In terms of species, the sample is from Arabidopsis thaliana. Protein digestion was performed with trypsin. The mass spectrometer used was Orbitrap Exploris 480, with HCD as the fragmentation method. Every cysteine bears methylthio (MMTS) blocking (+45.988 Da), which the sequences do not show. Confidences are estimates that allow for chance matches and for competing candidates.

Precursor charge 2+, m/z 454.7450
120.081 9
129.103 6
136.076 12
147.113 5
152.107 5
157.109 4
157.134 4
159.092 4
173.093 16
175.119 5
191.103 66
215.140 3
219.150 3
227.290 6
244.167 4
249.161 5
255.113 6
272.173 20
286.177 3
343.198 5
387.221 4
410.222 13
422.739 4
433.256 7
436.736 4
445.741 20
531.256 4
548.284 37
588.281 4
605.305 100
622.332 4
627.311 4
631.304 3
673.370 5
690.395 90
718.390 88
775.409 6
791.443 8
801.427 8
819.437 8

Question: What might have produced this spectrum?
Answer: RYLDGLTA
Confidence: 0.99
Lower-ranked matches: nothing close

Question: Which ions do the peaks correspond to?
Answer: 191.103 = y2, 433.256 = b3, 548.284 = b4, 605.305 = b5, 718.390 = b6, 819.437 = b7, 410.222 = b7++, 173.093 = y2-H2O, 286.177 = y3-H2O, 343.198 = y4-H2O, 531.256 = b4-NH3, 588.281 = b5-NH3, 801.427 = b7-H2O, 690.395 = a6, 791.443 = a7, 445.741 = prec-H2O++, 215.140 = internal LT, 136.076 = immonium Y

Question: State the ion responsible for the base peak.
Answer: Ion b5 is the peak at m/z 605.305: the first 5 residues (RYLDG), charge 1+.